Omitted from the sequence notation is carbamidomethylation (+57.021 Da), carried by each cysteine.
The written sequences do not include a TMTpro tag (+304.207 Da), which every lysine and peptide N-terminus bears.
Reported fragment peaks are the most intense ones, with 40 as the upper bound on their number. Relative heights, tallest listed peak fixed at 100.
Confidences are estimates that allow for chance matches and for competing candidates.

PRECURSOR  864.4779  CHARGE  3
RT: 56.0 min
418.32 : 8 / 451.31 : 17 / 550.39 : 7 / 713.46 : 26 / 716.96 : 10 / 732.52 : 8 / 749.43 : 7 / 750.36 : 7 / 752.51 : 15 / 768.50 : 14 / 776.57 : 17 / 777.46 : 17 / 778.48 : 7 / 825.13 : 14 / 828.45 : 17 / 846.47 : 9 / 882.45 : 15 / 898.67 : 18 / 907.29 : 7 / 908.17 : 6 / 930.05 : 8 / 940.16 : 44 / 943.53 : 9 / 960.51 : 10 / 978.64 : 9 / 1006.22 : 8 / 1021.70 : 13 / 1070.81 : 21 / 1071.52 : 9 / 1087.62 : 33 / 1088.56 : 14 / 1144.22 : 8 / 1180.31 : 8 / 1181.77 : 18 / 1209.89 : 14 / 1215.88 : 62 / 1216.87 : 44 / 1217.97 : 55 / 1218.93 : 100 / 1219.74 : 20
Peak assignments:
418.32  b1
451.31  y1
550.39  y2
713.46  y3
716.96  y7²⁺
752.51  y8²⁺
768.50  a4
825.13  b9²⁺
828.45  y4
882.45  b10²⁺
898.67  y10²⁺
940.16  b11²⁺
943.53  y5
1006.22  y12²⁺
1021.70  b12²⁺
1071.52  b6-NH3 or b13²⁺
1087.62  y13²⁺
Interpretation: IYTNYEAGKDDYVK, 0.99
Modified residues: only the fixed ones
Theoretical neutral mass: 2590.4101 Da
Precursor error: +0.7 ppm
Matched intensity: 37%
Bonds covered: 10 of 13
Protein match: Glutathione S-transferase P (GSTP1, P09211)
Protein's organism: Homo sapiens
Peptide ends: one end was not made by the enzyme
Residues the ladder does not order: T3-N4, Y5-E6, G8-K9

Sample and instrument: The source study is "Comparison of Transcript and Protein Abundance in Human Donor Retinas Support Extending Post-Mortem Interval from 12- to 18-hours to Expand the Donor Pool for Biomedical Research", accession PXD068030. Material from Homo sapiens was analysed. Experimental condition: material: retina (macular punch inferior to fovea); mixed in multiplex: post-mortem interval 12 h and 18 h, 7 donors; fraction: high pH fraction 29% acetonitrile. The protease here was trypsin. The peptide ions were fragmented by CID; the mass spectrometer was Orbitrap Eclipse. Low-resolution MS/MS; allow 0.5 m/z on fragment masses.